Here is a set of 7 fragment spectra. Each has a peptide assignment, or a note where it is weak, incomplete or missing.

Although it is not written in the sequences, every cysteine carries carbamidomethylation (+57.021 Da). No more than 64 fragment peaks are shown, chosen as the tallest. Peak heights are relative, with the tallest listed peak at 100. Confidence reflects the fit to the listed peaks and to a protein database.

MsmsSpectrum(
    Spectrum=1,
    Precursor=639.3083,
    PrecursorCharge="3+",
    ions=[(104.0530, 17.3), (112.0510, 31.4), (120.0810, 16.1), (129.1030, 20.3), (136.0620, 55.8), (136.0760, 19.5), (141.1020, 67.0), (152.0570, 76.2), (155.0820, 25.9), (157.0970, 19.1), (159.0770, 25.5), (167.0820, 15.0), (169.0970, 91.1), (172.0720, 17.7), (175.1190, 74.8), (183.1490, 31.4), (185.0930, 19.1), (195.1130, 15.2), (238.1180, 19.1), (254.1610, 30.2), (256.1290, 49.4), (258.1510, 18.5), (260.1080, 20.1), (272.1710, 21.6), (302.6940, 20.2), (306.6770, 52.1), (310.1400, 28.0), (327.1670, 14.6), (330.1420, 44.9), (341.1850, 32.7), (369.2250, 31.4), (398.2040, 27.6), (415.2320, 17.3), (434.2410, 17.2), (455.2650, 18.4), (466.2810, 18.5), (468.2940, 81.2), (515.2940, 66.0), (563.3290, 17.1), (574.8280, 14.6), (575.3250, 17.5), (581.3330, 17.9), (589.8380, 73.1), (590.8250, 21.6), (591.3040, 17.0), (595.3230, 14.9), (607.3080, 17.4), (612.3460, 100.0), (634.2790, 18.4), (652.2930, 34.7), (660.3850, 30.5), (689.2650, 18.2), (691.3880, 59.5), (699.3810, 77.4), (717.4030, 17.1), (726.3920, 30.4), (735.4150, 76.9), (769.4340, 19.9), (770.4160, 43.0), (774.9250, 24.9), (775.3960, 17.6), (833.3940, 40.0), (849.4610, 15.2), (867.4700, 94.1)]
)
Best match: AST(ph)PETTPLAPASPPATAR
Estimated probability: 40%
Lower-ranked matches: ASTPETT(ph)PLAPASPPATAR - 35%; ASTPET(ph)TPLAPASPPATAR - 10%
Peak labels (first sequence): y6 at 612.3460, y9 at 867.4700, y7 at 699.3810, y1 at 175.1190, y5 at 515.2940, y6 2+ at 306.6770, int(PAS) at 256.1290, y8 at 770.4160, y7-H2O 2+ at 341.1850, b2 at 159.0770, int(PAS-H2O) at 238.1180, y5 2+ at 258.1510, y12 2+ isotope at 575.3250, y9 2+ at 434.2410, y9-H2O at 849.4610, y6-NH3 at 595.3230, y12 2+ at 574.8280, int(APAS) at 327.1670

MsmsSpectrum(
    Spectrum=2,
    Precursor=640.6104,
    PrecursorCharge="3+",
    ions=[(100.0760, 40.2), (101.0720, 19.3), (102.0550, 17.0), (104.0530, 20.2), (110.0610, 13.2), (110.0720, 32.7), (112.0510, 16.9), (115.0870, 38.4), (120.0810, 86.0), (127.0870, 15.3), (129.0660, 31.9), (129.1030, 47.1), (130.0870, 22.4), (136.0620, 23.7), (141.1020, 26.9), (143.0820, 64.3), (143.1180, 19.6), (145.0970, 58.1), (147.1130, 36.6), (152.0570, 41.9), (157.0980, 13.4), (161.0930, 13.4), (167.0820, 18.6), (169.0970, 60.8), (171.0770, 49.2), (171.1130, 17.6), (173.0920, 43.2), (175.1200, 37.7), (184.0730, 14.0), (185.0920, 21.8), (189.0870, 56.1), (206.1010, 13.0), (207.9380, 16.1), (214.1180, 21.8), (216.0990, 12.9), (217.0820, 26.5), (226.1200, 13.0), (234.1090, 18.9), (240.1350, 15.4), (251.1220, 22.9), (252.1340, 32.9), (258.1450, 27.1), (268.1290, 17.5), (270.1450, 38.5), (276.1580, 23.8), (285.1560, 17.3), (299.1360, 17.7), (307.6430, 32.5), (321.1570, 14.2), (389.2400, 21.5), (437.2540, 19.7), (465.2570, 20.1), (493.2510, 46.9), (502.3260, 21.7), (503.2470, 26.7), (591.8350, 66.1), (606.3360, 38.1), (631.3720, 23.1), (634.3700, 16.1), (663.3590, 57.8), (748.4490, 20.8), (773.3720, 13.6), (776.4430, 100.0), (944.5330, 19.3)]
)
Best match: ATPSTTDS(ph)ADDFELLEK
Estimated probability: 50%
Lower-ranked matches: ATPSTT(ph)DSADDFELLEK - 15%; ATPS(ph)TTDSADDFELLEK - 15%; ATPST(ph)TDSADDFELLEK - 10%
Peak labels (first sequence): imm(F) at 120.0810, a2 at 145.0970, y1-H2O at 129.1030, b2 at 173.0920, b3 at 270.1450, y1 at 147.1130, b3-H2O at 252.1340, y2-H2O at 258.1450, y2 at 276.1580, y5 at 631.3720, y1-NH3 at 130.0870, y4 at 502.3260, y3 at 389.2400, imm(E) at 102.0550

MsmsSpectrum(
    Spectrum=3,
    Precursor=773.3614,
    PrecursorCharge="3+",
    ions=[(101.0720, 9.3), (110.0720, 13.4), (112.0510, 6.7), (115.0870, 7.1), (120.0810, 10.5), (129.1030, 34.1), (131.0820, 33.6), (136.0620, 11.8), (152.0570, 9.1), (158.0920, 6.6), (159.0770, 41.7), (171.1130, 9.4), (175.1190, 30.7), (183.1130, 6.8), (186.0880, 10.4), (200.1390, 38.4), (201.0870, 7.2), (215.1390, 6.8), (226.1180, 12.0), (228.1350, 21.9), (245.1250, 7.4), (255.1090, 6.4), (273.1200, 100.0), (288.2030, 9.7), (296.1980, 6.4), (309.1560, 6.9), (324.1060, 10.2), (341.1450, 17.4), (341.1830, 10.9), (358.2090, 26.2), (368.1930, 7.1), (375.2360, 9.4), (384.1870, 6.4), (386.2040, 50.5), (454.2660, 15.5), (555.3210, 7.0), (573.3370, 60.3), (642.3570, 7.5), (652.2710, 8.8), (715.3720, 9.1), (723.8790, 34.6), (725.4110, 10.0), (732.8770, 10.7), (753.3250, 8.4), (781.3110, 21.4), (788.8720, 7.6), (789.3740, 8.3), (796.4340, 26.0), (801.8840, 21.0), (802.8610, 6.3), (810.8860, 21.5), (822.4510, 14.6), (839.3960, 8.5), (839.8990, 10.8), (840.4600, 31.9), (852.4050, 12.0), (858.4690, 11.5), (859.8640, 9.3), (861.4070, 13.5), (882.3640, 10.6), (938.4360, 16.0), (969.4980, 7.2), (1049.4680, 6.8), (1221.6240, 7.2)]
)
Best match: SANLITPQDSSHEPTS(ph)PTSLR
Estimated probability: 95%
Modifications: phosphorylation on S16; Explained intensity: 61%; Residues the ladder does not order: S1-A2, I5-E13, P14-S16, P17-T18
Peak labels: b3 at 273.1200, y5 at 573.3370, b4 at 386.2040, b2 at 159.0770, int(NL-CO) at 200.1390, a2 at 131.0820, y8-H3PO4 at 840.4600, y1 at 175.1190, y3-NH3 at 358.2090, int(NL) at 228.1350, y15-H3PO4 2+ at 810.8860, int(PQD) at 341.1450, y8 at 938.4360, y16-H3PO4 2+ at 861.4070, imm(H) at 110.0720, int(PQ) at 226.1180, int(AN) at 186.0880, y2 at 288.2030, y3 at 375.2360, imm(Q) at 101.0720, int(PQDSSH) at 652.2710, y6-H3PO4 at 642.3570, a3 at 245.1250, y9-H3PO4 at 969.4980, b4-H2O at 368.1930, y5-H2O at 555.3210, y9-H2O at 1049.4680, int(IT) at 215.1390, y1-NH3 at 158.0920, b3-H2O at 255.1090

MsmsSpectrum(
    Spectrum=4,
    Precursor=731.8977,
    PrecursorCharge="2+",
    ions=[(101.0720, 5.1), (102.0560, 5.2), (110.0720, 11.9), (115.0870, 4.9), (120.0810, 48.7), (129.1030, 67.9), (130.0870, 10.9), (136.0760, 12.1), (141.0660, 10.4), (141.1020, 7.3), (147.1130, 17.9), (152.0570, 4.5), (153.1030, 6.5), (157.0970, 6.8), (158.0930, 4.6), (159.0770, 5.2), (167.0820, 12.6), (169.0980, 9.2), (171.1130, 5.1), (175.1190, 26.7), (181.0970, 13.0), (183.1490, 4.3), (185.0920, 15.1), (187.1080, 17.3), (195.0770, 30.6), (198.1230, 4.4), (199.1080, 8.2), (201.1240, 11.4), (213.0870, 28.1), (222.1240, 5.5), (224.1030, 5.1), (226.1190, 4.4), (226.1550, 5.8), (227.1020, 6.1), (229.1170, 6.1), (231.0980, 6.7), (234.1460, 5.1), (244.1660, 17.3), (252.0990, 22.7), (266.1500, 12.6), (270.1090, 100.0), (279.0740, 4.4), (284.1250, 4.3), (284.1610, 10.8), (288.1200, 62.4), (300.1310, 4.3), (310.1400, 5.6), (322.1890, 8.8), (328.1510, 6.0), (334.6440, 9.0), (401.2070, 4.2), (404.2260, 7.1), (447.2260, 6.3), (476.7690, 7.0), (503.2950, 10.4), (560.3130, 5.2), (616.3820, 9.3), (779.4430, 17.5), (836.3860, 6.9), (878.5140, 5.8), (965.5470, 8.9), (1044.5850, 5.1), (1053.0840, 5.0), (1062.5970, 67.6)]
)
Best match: (ac)-STGLPSVYIVSAAR
Estimated probability: 99%
Modifications: acetylation on the N-terminus; Explained intensity: 56%; Residues the ladder does not order: S1-T2, S11-A13
Peak labels: b3-H2O at 270.1090, y10 at 1062.5970, b3 at 288.1200, b2-H2O at 213.0870, y1 at 175.1190, y7 at 779.4430, int(SV) at 187.1080, int(PS) at 185.0920, int(PSV-H2O) at 266.1500, int(PS-H2O) at 167.0820, imm(Y) at 136.0760, int(PSV) at 284.1610, int(TG-H2O) at 141.0660, y5 at 503.2950, y6 at 616.3820, int(SV-H2O) at 169.0980, y9 at 965.5470, y4 at 404.2260, int(PS-CO) at 157.0970, b2 at 231.0980, int(PSVY) at 447.2260, y8 at 878.5140, a1 at 102.0560, int(TG) at 159.0770, int(PSVYI) at 560.3130, int(GL) at 171.1130, y10-H2O at 1044.5850, y1-NH3 at 158.0930, b4 at 401.2070

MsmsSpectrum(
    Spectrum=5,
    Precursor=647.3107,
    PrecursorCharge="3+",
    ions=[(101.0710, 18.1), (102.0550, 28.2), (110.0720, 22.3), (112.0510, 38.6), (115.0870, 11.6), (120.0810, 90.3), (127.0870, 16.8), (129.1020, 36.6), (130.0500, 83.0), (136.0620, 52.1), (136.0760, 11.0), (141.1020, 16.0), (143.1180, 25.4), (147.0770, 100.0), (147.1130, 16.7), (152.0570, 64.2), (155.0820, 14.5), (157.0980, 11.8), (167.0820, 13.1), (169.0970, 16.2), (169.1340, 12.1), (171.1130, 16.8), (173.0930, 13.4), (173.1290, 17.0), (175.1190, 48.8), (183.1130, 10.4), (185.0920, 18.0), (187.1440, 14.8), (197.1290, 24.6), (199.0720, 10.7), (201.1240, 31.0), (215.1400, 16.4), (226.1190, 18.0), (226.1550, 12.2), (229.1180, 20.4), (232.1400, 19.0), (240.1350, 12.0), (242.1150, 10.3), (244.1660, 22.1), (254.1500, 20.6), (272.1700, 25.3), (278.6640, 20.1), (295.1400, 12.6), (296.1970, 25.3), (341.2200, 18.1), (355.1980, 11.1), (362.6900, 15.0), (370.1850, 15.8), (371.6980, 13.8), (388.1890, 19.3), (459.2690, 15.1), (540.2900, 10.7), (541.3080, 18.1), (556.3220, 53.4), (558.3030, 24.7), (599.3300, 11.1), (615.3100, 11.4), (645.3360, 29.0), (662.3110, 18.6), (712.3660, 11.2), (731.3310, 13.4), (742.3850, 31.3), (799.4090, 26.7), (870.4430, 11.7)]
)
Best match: LTVATVGGGSEAGPSGLS(ph)SGR
Estimated probability: 45%
Lower-ranked matches: LTVATVGGGSEAGPSGLSS(ph)GR - 40%
Peak labels (first sequence): y1 at 175.1190, y8-H3PO4 at 742.3850, y7-H3PO4 at 645.3360, imm(E) at 102.0550, y9-H3PO4 at 799.4090, b3-H2O at 296.1970, y6-H3PO4 at 558.3030, b2-H2O at 197.1290, y4-H3PO4 at 388.1890, y2 at 232.1400, int(AGP) at 226.1190, b2 at 215.1400, a2 at 187.1440, y8-H3PO4 2+ at 371.6980, y10-H3PO4 at 870.4430, int(PSGL) at 355.1980, int(GPS) at 242.1150

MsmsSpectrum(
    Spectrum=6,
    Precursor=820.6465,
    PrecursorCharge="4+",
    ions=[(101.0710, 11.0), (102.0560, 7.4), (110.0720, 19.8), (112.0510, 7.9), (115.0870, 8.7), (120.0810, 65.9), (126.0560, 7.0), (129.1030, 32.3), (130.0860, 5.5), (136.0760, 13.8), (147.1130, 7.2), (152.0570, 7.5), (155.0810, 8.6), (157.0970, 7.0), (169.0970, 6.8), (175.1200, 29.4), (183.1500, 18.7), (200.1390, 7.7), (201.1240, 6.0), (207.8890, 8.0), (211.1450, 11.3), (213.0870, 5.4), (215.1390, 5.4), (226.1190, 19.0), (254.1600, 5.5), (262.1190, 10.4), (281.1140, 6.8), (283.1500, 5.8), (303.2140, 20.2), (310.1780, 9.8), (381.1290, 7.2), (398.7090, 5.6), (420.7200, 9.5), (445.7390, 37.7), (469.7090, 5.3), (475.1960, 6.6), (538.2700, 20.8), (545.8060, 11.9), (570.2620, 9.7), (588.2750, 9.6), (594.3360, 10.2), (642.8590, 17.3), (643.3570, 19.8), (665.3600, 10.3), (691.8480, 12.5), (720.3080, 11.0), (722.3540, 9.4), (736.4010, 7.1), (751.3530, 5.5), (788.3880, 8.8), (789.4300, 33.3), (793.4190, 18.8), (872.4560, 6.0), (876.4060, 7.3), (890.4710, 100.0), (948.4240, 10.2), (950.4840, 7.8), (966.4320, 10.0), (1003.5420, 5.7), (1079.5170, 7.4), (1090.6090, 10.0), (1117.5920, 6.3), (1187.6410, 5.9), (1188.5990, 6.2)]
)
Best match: KAS(ph)TTSQLSVDLEDEHGIPQIGQQVPMYK
Estimated probability: 20%
Lower-ranked matches: KASTTS(ph)QLSVDLEDEHGIPQIGQQVPMYK - 15%; KAST(ph)TSQLSVDLEDEHGIPQIGQQVPMYK - 10%; KASTT(ph)SQLSVDLEDEHGIPQIGQQVPMYK - 10%
Peak labels (first sequence): y1-H2O at 129.1030, y4 at 538.2700, imm(H) at 110.0720, imm(Y) at 136.0760, imm(Q) at 101.0710, b9-H2O at 966.4320, y2 at 310.1780, y8 at 950.4840, b2 at 200.1390, imm(E) at 102.0560, y1 at 147.1130, y1-NH3 at 130.0860

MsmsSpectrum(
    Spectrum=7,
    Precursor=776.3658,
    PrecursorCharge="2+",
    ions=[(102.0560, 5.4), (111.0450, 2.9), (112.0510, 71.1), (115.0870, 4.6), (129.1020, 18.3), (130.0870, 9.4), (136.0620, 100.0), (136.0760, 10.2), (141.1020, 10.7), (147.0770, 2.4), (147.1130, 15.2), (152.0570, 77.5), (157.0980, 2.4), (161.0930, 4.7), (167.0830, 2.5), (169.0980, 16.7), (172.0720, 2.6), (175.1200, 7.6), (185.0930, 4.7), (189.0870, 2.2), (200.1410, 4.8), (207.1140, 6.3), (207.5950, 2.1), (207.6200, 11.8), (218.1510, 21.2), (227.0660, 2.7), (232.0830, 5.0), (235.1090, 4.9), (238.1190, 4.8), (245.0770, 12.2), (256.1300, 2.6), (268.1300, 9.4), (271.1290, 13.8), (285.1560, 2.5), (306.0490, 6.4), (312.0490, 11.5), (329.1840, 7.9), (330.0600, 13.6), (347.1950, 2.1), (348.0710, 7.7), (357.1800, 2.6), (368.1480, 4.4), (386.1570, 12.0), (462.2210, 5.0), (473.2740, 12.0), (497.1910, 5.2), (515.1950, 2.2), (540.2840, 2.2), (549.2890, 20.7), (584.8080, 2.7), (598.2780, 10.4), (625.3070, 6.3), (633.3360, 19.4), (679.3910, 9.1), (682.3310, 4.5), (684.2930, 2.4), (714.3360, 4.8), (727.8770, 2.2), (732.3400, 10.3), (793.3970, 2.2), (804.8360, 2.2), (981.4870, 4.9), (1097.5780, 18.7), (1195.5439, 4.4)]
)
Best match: TSPAPSSGRAS(ph)PSAAK
Estimated probability: 60%
Lower-ranked matches: TSPAPS(ph)SGRASPSAAK - 15%; TSPAPSS(ph)GRASPSAAK - 10%
Peak labels (first sequence): y2 at 218.1510, y12-H3PO4 2+ at 549.2890, y14-H3PO4 2+ at 633.3360, y12-H3PO4 at 1097.5780, y1-H2O at 129.1020, y1 at 147.1130, y5 at 473.2740, y12 2+ at 598.2780, y1-NH3 at 130.0870, b3-H2O at 268.1300, a4 at 329.1840, b11-H3PO4 at 981.4870, int(SPA-H2O) at 238.1190, y2-H2O at 200.1410, a2 at 161.0930, y14 2+ at 682.3310, y12 at 1195.5439, y13-H3PO4 2+ at 584.8080, b4 at 357.1800, int(SPA) at 256.1300, b2 at 189.0870

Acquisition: The origin of the sample is Neurospora crassa. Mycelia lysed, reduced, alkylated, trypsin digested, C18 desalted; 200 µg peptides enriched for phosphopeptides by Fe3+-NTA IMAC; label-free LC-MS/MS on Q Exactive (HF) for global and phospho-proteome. The digest was prepared with trypsin.